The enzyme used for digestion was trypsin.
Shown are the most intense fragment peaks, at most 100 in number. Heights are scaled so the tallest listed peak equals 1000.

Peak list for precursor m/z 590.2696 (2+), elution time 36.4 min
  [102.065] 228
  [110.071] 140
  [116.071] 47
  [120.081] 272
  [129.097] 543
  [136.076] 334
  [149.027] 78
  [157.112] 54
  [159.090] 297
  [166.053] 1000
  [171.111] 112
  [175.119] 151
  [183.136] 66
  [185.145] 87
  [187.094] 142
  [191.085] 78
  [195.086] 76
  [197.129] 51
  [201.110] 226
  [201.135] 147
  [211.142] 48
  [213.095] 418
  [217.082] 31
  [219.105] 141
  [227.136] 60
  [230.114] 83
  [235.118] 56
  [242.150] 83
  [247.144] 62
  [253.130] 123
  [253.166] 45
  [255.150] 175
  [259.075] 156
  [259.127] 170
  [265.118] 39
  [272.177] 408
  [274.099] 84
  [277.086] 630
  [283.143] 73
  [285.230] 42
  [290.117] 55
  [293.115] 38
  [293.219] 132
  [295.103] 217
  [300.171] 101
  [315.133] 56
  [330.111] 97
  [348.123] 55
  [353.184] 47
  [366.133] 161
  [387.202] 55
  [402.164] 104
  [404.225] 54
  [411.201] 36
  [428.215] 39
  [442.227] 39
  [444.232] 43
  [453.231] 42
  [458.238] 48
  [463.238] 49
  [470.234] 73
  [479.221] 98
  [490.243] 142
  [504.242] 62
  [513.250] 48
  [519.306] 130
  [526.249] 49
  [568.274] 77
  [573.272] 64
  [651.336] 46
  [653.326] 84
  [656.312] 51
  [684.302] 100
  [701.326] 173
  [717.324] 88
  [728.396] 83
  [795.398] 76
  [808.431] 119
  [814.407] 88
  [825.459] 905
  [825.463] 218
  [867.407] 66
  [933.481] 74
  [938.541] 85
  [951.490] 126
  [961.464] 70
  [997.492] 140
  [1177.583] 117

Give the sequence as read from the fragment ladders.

Since the precursor at m/z 590.2696 has charge 2+, its neutral mass is 1178.525 Da.

y-ion series, C-terminus onward, starting at 19.018 (water plus a proton):
y1 166.053: +147.035 = M(+15.99)
y3 366.133: +200.080 = possibly A + E, or C + P
y4 479.221: +113.088 = L/I
From the final y ion to the whole peptide (MH+): 700.31 = an unresolved gap

b ladder, read from the N-terminal end, beginning with a proton (1.007):
b2 300.171: +299.164 = possibly L/I + W
b3 387.202: +87.031 = S
b4 444.232: +57.030 = G
b5 573.272: +129.040 = E
b6 701.326: +128.054 = Q
b7 814.407: +113.081 = L/I
What remains between the final b ion and the whole peptide (MH+, less water)? 347.11 = an unresolved gap

The steps fix <299.164>SGEQL<200.080>M(ox), where a mass stands for residues that they leave open. L stands for leucine or isoleucine, which have the same mass.

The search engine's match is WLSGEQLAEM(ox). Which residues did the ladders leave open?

299.164: WL, 299.163 by calculation
200.080: AE, 200.080 by calculation
The whole peptide comes to 1178.528 Da, against 1178.525 measured.

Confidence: high
Fragment matches:
y1	166.053
y2-H2O	277.086
a2	272.177
immonium W	159.090
b6	701.326
y3	366.133
internal SGEQ	402.164
b2	300.171
b6-NH3	684.302
y4	479.221
b7	814.407
b5	573.272
internal GEQ	315.133
y3-H2O	348.123
b3	387.202
b4	444.232
internal EQLA	442.227
internal GEQL	428.215